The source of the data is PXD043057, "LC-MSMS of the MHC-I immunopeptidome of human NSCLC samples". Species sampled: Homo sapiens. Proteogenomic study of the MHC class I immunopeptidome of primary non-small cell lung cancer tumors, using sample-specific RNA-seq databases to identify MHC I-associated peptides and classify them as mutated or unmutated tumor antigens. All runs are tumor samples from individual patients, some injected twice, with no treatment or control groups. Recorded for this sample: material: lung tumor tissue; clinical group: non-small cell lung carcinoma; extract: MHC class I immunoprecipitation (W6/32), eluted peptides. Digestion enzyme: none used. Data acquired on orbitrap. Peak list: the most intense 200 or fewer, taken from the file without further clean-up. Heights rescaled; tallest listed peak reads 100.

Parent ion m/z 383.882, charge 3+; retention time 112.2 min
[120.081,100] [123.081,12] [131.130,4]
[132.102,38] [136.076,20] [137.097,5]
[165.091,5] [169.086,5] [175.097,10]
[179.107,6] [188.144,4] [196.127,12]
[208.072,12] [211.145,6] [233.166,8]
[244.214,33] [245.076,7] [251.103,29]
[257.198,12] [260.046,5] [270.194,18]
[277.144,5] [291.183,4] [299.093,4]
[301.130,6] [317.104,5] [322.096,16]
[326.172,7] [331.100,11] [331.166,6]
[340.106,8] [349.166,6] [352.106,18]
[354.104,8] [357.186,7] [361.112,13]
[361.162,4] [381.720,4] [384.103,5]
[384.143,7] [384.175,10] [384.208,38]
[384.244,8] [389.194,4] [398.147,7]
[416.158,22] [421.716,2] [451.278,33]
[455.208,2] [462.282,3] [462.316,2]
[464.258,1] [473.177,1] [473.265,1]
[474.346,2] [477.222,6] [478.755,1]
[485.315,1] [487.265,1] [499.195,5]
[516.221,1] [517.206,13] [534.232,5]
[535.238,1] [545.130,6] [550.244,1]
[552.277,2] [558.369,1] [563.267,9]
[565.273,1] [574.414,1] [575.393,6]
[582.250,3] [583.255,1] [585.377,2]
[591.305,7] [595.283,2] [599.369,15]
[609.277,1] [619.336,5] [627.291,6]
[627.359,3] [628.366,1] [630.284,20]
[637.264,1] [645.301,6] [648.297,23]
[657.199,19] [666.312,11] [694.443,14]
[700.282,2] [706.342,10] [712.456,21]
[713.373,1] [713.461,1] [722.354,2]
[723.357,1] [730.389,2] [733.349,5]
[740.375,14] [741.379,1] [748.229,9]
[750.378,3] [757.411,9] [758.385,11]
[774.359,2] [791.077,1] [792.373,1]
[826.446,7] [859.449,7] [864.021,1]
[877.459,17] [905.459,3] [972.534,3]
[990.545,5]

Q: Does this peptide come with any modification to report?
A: No reportable modification.

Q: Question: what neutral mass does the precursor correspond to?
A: Multiplying (m/z − 1.00728) by 3 gives a neutral mass of 1148.624 Da.

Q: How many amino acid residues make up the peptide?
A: Number of residues: 9.

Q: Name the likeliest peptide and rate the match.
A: DYHTKLFLI - almost certain

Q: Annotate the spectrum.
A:
120.081  Imm-F
132.102  y1
251.103  a2
416.158  b3
136.076  Imm-Y
877.459  a7
740.375  b6-H2O
517.206  b4
758.385  b6
398.147  b3-H2O
645.301  b5
627.291  b5-H2O
499.195  b4-H2O
905.459  b7
730.389  a6
741.379  b6-H2O isotope